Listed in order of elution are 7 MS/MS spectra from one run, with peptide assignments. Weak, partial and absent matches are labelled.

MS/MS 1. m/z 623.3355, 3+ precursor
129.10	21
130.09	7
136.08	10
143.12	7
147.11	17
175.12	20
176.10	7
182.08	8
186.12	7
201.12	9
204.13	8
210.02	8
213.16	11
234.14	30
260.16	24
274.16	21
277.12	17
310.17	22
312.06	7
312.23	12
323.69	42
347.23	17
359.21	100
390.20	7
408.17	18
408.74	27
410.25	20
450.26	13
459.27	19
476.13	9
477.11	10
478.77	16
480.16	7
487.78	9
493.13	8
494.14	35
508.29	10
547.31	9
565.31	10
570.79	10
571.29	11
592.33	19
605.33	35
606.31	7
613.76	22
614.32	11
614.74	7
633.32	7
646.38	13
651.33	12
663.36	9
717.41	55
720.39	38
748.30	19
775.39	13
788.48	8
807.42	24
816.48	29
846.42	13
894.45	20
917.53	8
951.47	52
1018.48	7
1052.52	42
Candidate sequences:
- RH[Carbamidomethyl]PVVAVTGSSGAGTSTVK, probability 45%
- [Carbamidomethyl]-RHPVVAVTGSSGAGTSTVK, probability 25%
Positional isomers that this scan does not fully resolve.
Identified fragments under the best match: 147.11 is y1 | 347.23 is y3 | 592.33 is y6 | 663.36 is y7 | 720.39 is y8 | 807.42 is y9 | 894.45 is y10 | 951.47 is y11 | 1052.52 is y12 | 176.10 is b2++ | 547.31 is b4 | 274.16 is b4++ | 646.38 is b5 | 323.69 is b5++ | 717.41 is b6 | 359.21 is b6++ | 816.48 is b7 | 408.74 is b7++ | 917.53 is b8 | 459.27 is b8++ | 487.78 is b9++ | 129.10 is y1-H2O | 130.09 is y1-NH3 | 450.26 is b8-H2O++ | 478.77 is b9-H2O++ | 201.12 is internal VT

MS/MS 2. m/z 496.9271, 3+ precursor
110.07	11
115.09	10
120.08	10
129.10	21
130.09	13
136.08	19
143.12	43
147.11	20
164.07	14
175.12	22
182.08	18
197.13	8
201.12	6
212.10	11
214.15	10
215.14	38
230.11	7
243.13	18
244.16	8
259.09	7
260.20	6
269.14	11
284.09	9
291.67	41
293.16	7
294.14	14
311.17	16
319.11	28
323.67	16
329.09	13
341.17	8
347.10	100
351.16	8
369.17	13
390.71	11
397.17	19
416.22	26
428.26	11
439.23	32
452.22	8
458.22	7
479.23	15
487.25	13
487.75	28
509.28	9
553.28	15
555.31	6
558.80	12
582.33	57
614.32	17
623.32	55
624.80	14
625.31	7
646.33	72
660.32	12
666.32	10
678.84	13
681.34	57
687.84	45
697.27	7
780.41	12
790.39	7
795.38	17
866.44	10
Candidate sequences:
- LEENAIDRGETLK as its M+1 isotope, probability 85%
Identified fragments: 147.11 is y1 | 260.20 is y2 | 558.80 is y10++ | 623.32 is y11++ | 687.84 is y12++ | 243.13 is b2 | 129.10 is y1-H2O | 130.09 is y1-NH3 | 614.32 is y11-H2O++ | 678.84 is y12-H2O++ | 215.14 is a2

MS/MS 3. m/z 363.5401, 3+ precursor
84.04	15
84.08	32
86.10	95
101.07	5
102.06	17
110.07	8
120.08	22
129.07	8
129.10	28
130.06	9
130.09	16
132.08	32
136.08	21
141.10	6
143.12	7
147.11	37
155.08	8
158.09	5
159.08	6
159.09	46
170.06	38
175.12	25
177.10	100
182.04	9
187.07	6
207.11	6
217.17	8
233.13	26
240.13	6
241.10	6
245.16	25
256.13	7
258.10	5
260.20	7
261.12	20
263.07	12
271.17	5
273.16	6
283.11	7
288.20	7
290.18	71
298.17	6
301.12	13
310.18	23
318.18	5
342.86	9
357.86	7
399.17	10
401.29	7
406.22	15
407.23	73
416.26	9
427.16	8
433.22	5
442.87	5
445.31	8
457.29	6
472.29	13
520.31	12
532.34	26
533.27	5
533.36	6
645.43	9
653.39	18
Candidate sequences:
- WAGELSK[Carbamidomethyl]LK, probability 75%
Identified fragments: 147.11 is y1 | 260.20 is y2 | 445.31 is y3 | 532.34 is y4 | 645.43 is y5 | 129.10 is y1-H2O | 130.09 is y1-NH3 | 357.86 is parent-NH3+++ | 84.04 is immonium E-H2O | 84.08 is immonium K-NH3 | 86.10 is immonium L/I | 102.06 is immonium E | 159.09 is immonium W

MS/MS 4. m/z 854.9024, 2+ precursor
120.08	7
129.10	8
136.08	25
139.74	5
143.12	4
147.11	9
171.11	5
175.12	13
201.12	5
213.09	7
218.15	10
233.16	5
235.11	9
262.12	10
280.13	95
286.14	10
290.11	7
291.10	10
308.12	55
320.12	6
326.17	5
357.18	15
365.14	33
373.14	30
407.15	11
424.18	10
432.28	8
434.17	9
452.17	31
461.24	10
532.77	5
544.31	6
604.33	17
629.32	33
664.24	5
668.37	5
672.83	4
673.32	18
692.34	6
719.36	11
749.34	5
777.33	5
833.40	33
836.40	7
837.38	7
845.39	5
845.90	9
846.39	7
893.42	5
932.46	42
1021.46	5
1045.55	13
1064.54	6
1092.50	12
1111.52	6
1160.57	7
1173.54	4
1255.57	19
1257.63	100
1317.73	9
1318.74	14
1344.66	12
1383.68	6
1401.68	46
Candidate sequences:
- [Carbamidomethyl]-SYGSPDIVNDGDTIAK, probability 35%
Identified fragments: 147.11 is y1 | 218.15 is y2 | 432.28 is y4 | 604.33 is y6 | 719.36 is y7 | 833.40 is y8 | 932.46 is y9 | 1045.55 is y10 | 1160.57 is y11 | 1257.63 is y12 | 629.32 is y12++ | 1344.66 is y13 | 672.83 is y13++ | 1401.68 is y14 | 308.12 is b2 | 365.14 is b3 | 452.17 is b4 | 777.33 is b7 | 129.10 is y1-H2O | 201.12 is y2-NH3 | 1383.68 is y14-H2O | 692.34 is y14-H2O++ | 290.11 is b2-H2O | 434.17 is b4-H2O | 280.13 is a2 | 424.18 is a4 | 749.34 is a7 | 845.90 is parent-H2O++ | 846.39 is parent-NH3++ | 213.09 is internal PD | 326.17 is internal PDI | 136.08 is immonium Y

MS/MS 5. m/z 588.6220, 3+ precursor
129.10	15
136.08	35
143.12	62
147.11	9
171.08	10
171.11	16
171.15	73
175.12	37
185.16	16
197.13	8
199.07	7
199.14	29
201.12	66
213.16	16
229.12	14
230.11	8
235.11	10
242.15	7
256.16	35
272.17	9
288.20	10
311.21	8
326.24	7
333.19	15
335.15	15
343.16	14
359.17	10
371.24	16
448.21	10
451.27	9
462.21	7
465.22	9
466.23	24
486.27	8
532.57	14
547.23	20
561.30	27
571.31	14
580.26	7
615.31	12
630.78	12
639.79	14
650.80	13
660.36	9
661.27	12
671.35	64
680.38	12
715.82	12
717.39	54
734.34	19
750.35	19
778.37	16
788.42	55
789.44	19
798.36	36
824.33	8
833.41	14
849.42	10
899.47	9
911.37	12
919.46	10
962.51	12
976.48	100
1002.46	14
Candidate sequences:
- QLLQAGQLSYNPDC[Carbamidomethyl]R as its M+1 isotope, probability 85%
Identified fragments: 175.12 is y1 | 335.15 is y2 | 547.23 is y4 | 661.27 is y5 | 824.33 is y6 | 911.37 is y7 | 242.15 is b2 | 136.08 is immonium Y

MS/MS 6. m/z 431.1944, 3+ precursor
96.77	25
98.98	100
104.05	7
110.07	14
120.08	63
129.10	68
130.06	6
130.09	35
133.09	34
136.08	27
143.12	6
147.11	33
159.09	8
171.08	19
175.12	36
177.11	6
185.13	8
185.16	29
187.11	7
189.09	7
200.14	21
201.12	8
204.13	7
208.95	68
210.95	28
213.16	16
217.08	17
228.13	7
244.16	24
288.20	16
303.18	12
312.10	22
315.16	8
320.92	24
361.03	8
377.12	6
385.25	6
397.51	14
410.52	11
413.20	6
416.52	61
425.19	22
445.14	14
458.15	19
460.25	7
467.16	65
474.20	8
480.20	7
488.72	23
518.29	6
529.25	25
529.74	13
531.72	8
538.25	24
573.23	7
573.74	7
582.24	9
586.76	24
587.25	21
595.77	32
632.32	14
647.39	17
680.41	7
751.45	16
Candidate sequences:
- TDVSFTEDVLK with a calcium ion in place of two protons (+37.947 Da) (unlocalised), probability 35%
Identified fragments: 147.11 is y1 | 488.72 is y8++ | 538.25 is y9++ | 595.77 is y10++ | 397.51 is y10+++ | 217.08 is b2 | 129.10 is y1-H2O | 130.09 is y1-NH3 | 480.20 is y8-NH3++ | 529.25 is y9-H2O++ | 529.74 is y9-NH3++ | 586.76 is y10-H2O++ | 587.25 is y10-NH3++ | 189.09 is a2 | 425.19 is parent-H2O+++ | 120.08 is immonium F

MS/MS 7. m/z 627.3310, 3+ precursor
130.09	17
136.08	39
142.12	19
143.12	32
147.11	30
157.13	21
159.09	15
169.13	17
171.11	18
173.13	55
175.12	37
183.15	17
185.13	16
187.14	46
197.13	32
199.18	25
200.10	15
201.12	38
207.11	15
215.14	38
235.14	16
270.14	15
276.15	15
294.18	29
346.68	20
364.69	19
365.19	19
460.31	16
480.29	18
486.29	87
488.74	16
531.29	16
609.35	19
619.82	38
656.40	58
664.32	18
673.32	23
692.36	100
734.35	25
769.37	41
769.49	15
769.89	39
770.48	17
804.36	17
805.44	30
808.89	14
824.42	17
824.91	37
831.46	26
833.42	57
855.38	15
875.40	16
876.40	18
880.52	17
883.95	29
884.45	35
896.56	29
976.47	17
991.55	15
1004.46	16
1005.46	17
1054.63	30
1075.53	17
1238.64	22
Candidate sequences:
- LTQAEVPQSVLPDSVFK + a sodium ion in place of a proton (+21.982 Da) (site open), probability 90%
Identified fragments: 147.11 is y1 | 294.18 is y2 | 197.13 is y3++ | 692.36 is y6 | 346.68 is y6++ | 805.44 is y7 | 991.55 is y9 | 833.42 is y15++ | 883.95 is y16++ | 215.14 is b2 | 664.32 is b6 | 976.47 is b9 | 1075.53 is b10 | 130.09 is y1-NH3 | 824.42 is y15-H2O++ | 824.91 is y15-NH3++ | 187.14 is a2 | 884.45 is y16++ isotope

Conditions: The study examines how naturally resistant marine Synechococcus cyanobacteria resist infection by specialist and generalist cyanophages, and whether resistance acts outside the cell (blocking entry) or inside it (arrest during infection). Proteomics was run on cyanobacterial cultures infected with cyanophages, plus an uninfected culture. The sample: organism: Synechococcus; treatment: cyanophage infection. Cleaved with trypsin. Measured on Q Exactive (HCD).